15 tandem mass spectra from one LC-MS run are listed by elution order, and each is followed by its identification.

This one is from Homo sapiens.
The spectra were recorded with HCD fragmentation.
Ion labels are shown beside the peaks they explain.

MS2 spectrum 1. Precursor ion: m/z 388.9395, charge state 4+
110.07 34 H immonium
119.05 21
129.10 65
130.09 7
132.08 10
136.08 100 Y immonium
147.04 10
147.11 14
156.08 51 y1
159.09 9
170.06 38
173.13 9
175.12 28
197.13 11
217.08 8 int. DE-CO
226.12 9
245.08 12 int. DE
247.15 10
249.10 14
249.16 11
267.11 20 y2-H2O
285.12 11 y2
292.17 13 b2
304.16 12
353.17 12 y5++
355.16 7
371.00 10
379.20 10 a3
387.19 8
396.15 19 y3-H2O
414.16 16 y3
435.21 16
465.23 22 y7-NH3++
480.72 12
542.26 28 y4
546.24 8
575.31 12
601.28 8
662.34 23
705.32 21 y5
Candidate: YKDEAQLYKEEH
Posterior probability: 99%
Bond coverage: 6 of 11 | Organism: Homo sapiens

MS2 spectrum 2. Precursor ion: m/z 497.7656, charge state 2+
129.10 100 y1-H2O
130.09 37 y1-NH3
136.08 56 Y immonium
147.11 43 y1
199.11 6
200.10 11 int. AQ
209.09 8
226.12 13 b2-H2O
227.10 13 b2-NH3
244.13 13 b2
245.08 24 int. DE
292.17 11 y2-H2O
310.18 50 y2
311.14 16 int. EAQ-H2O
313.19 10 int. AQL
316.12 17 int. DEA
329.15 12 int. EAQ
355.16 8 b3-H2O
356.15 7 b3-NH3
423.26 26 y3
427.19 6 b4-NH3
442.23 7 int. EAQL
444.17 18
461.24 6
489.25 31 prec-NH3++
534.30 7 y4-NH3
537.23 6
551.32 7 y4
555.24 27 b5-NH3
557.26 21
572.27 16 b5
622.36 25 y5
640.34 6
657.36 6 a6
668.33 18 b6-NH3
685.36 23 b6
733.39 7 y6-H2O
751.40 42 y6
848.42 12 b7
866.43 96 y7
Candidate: KDEAQLYK
Posterior probability: 99%
Bond coverage: 7 of 7 | Organism: Homo sapiens

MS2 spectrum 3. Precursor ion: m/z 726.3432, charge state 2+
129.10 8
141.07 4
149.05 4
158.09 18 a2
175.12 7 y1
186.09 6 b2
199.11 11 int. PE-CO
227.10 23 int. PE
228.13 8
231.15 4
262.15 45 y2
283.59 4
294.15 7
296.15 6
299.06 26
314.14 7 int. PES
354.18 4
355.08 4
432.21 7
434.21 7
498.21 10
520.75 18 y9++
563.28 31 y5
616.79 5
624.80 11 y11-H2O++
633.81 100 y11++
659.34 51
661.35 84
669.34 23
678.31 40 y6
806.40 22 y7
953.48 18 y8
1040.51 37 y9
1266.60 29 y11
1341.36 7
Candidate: NAPESFKDTAESR
Posterior probability: 99%
Bond coverage: 8 of 12 | Organism: Homo sapiens

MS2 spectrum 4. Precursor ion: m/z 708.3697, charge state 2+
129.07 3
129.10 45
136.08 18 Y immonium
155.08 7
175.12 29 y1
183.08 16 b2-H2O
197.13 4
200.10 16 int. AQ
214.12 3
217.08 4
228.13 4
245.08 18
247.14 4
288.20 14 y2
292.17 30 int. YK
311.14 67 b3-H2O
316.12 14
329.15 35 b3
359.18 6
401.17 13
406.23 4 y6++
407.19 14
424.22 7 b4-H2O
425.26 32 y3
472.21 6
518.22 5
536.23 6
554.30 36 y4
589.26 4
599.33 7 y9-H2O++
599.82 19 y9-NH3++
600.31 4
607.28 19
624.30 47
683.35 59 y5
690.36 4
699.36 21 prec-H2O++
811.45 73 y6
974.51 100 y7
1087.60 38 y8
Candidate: EAQLYKEEHLR
Posterior probability: 99%
Bond coverage: 8 of 10 | Organism: Homo sapiens

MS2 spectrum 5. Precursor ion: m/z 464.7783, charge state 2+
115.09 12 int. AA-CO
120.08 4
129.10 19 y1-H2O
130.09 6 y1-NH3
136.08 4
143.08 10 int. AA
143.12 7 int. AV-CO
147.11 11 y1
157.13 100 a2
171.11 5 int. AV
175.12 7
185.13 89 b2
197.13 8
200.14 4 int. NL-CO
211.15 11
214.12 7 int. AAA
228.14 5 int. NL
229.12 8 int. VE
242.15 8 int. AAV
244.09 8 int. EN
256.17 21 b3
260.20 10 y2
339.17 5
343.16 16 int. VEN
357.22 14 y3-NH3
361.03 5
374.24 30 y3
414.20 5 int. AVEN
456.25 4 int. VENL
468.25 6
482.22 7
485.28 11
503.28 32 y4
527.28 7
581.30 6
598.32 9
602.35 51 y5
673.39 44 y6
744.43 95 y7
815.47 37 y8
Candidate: LAAAVENLK
Posterior probability: 99%
Bond coverage: 8 of 8 | Organism: Homo sapiens

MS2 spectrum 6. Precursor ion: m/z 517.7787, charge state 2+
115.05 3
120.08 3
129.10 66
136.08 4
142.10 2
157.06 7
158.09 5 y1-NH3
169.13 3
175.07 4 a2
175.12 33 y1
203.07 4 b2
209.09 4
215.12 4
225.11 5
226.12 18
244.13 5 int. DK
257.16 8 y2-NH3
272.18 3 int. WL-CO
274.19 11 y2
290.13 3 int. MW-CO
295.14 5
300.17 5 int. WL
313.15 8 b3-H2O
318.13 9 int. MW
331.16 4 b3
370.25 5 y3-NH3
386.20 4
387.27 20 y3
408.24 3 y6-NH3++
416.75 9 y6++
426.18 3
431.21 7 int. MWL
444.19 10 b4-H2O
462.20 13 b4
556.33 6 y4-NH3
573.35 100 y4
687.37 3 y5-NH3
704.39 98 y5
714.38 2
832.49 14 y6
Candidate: SDKMWLVR
Posterior probability: 99%
Bond coverage: 6 of 7 | Organism: Homo sapiens

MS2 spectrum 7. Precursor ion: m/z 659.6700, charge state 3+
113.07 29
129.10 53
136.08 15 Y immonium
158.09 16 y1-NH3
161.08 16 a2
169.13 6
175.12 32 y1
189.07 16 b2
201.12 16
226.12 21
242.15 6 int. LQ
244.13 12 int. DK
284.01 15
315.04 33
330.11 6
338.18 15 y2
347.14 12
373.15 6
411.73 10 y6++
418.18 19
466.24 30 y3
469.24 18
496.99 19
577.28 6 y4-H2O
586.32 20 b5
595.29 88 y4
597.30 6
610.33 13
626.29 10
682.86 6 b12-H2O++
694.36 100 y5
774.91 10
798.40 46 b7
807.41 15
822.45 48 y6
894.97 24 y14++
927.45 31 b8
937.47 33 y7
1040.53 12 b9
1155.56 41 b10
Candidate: GMLQRPDQ[Deamidated]LDKVEQYR
Posterior probability: 99%
Bond coverage: 11 of 15 | Organism: Homo sapiens

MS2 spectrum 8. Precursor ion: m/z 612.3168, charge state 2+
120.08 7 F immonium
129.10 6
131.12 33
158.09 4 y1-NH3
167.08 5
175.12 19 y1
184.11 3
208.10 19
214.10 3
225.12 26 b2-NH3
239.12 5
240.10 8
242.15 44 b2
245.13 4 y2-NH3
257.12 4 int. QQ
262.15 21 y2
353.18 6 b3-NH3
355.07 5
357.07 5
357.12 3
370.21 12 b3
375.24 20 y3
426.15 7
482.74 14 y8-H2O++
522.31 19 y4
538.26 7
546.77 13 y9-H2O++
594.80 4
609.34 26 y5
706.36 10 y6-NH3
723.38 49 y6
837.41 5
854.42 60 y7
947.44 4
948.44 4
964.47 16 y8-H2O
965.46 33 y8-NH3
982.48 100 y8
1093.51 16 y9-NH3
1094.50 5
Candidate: LQQMNSFLSR
Posterior probability: 99%
Bond coverage: 8 of 9 | Organism: Homo sapiens

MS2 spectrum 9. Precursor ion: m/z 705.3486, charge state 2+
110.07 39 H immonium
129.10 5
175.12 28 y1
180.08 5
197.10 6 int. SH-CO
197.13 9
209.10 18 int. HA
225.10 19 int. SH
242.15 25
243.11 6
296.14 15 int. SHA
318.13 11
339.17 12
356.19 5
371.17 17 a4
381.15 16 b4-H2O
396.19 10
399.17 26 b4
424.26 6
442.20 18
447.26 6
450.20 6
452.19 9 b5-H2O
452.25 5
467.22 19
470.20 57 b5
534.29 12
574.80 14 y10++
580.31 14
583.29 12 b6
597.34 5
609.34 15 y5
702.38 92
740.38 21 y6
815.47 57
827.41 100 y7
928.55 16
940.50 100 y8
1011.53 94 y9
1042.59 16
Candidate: SSSHAISMSAYLR
Posterior probability: 99%
Bond coverage: 7 of 12 | Organism: Homo sapiens

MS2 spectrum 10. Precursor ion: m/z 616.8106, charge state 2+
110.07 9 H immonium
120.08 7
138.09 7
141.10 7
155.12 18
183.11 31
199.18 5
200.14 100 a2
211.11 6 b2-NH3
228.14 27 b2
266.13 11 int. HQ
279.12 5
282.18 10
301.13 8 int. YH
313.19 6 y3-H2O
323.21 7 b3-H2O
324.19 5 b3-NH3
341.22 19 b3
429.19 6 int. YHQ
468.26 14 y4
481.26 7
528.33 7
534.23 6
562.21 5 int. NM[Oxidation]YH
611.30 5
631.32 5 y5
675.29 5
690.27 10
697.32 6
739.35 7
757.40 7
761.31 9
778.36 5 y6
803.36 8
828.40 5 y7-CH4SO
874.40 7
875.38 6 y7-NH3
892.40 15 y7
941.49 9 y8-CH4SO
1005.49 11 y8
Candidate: NLLNM[Oxidation]YHQAL
Posterior probability: 99%
Bond coverage: 5 of 9 | Organism: Homo sapiens

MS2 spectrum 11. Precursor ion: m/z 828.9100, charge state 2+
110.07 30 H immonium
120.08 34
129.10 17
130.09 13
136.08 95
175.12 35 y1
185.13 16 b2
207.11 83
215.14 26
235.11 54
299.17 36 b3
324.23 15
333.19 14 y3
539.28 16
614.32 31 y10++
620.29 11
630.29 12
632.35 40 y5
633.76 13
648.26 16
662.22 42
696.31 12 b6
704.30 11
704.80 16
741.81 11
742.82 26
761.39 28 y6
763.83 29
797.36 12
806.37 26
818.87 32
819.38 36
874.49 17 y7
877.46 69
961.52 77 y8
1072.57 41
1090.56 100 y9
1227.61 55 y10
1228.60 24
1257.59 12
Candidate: LANMHESLEWLASR
Posterior probability: 90%
Bond coverage: 10 of 13 | Organism: Homo sapiens

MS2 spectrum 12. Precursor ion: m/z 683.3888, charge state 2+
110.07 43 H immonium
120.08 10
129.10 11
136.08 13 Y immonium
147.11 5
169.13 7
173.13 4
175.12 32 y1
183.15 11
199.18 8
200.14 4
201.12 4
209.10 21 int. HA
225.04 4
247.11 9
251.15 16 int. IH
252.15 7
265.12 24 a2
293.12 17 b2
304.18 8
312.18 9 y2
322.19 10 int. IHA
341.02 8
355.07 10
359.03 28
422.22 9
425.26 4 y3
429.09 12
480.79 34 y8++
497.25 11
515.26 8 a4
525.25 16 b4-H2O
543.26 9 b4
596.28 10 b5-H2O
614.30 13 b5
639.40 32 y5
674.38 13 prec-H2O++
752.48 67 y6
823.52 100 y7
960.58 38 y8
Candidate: EYIHALTLLHR
Posterior probability: 99%
Bond coverage: 8 of 10 | Organism: Homo sapiens

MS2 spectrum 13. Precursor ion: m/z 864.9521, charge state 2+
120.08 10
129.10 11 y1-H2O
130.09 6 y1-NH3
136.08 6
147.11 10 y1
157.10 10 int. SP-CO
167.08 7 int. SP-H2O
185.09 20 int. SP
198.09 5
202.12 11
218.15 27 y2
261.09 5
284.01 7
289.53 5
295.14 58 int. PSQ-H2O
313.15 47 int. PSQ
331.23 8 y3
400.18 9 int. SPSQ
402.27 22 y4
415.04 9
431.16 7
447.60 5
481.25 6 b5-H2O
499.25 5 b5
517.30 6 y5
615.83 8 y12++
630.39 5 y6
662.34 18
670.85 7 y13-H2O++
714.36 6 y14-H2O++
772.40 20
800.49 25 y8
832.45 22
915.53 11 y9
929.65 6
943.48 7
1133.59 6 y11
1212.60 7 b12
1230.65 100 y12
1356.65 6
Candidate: VSPSQPSMDGILDAIAK
Posterior probability: 99%
Bond coverage: 10 of 16 | Organism: Homo sapiens

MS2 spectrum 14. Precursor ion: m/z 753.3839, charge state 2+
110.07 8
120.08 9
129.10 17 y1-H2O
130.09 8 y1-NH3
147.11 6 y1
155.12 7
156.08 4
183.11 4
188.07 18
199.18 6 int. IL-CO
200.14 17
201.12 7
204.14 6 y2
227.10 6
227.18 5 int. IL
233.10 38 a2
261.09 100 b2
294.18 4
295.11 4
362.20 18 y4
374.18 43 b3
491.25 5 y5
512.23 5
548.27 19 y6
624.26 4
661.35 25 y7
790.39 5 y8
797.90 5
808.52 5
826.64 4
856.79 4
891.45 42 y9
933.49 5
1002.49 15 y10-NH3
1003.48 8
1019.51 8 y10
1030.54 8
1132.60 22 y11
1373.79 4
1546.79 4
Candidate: MEILQTELGESAGK
Posterior probability: 99%
Bond coverage: 11 of 13 | Organism: Homo sapiens

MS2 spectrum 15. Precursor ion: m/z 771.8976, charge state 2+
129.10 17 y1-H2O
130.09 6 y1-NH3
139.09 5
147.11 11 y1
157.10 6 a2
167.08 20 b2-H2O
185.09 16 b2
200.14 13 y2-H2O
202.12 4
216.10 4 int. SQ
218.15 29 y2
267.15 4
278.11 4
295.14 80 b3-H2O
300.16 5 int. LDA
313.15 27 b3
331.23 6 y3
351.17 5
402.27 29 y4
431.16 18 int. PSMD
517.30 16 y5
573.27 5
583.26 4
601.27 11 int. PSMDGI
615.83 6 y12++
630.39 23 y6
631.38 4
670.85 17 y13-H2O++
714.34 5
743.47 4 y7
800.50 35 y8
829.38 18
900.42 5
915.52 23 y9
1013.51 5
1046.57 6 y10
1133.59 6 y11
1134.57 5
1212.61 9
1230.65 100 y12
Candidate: PSQPSMDGILDAIAK
Posterior probability: 99%
Bond coverage: 13 of 14 | Organism: Homo sapiens